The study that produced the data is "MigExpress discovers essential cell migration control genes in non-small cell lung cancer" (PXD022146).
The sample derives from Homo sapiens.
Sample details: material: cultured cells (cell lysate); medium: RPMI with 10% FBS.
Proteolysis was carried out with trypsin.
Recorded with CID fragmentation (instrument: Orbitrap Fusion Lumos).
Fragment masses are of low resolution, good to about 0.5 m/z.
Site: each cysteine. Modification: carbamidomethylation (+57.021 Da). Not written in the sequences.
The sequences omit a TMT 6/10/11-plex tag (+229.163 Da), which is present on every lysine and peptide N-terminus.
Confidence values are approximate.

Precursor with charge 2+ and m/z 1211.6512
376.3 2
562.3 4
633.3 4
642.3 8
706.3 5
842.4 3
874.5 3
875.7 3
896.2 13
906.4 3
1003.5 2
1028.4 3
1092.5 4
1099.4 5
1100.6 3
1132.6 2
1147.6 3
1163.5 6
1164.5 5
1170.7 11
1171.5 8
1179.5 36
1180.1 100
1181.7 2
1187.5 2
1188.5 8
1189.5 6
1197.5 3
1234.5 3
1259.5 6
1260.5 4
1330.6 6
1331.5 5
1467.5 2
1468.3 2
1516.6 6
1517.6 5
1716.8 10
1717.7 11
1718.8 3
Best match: TM[+15.9949]LDSLWAAGQELQAWK
Match probability: 0.99
Elemental formula: C104[13C]8H174N24[15N]2O31S; Calculated monoisotopic mass: 2421.2768 Da; Share of listed intensity explained: 34%; Protein match: Triokinase/FMN cyclase (TKFC, Q3LXA3); Residues: 494-510; Neutral mass: 2421.288 Da; Residues whose order the peaks leave open: T1-D4, S5-L6, G10-Q11, L13-Q14
Fragment matches: y13+i 1717.7 | y13 1716.8 | y8 1188.5 | y9 1259.5 | b8 1163.5 | y8+i 1189.5 | y11 1516.6 | y10 1330.6 | y10+i 1331.5 | b4 706.3 | y11+i 1517.6 | b8+i 1164.5 | y9+i 1260.5 | y2 562.3 | b7 1092.5 | y3 633.3 | b6 906.4 | y5 874.5 | b9 1234.5 | y1 376.3 | y6 1003.5